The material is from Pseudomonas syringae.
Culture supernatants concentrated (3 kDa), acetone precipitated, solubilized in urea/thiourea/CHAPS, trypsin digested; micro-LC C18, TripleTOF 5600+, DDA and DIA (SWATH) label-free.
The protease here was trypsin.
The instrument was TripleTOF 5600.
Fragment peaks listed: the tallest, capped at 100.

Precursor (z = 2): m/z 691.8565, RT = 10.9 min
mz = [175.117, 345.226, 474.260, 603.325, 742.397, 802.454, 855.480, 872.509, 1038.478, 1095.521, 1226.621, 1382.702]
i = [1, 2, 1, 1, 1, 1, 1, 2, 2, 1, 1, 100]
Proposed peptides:
  [Gln->pyro-Glu]-QGVNELREEGLR | 0.90
Chemical formula: C57H95N19O21
Bonds covered: 5 of 11
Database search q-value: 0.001
Residues the ladder does not order: Q1-E5, L6-E8
Peak identities: 1382.702 (precursor+); 1038.478 (b9+); 345.226 (y3+); 872.509 (y7+); 742.397 (y6-NH3+); 855.480 (y7-NH3+); 1095.521 (b10+); 474.260 (y4+); 175.117 (y1+)